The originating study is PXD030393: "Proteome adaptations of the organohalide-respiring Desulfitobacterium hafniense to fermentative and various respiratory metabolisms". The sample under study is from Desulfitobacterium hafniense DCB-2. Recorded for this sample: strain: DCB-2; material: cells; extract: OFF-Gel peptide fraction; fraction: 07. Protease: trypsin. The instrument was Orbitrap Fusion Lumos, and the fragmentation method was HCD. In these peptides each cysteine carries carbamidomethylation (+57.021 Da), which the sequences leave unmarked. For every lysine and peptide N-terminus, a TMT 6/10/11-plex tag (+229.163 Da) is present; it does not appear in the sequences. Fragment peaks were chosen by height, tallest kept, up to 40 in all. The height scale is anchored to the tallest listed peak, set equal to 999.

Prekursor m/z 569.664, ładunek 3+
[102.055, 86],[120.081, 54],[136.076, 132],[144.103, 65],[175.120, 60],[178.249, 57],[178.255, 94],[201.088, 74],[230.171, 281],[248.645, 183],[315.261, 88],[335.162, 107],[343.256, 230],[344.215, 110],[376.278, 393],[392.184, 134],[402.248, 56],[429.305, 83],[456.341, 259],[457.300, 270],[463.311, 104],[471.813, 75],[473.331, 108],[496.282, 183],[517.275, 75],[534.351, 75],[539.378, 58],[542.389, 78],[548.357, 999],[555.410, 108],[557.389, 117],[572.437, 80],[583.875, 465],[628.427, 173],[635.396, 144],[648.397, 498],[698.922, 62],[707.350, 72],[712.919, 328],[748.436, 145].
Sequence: LITALGTTW[+3.9949]DQVR (confidence 90%)
Modified residues: oxidation to kynurenine on W9
Molecular formula: C73[13C]4H128N19[15N]O23
Calculated monoisotopic mass: 1705.9566 Da
Explained intensity: 22%
Bond coverage: 8 of 12
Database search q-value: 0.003
Protein: 2-hydroxyglutaryl-CoA dehydratase D-component (Dhaf_4399, B8FVK2)
Organism: Desulfitobacterium hafniense
Order taken from the database: L5-T8, Q11-V12
Fragment annotation: [(175.120, "y1"), (402.248, "y3"), (517.275, "y4"), (707.350, "y5"), (343.256, "b1"), (456.341, "b2"), (557.389, "b3"), (628.427, "b4"), (539.378, "b3-H2O"), (315.261, "a1"), (230.171, "cleaved tag")]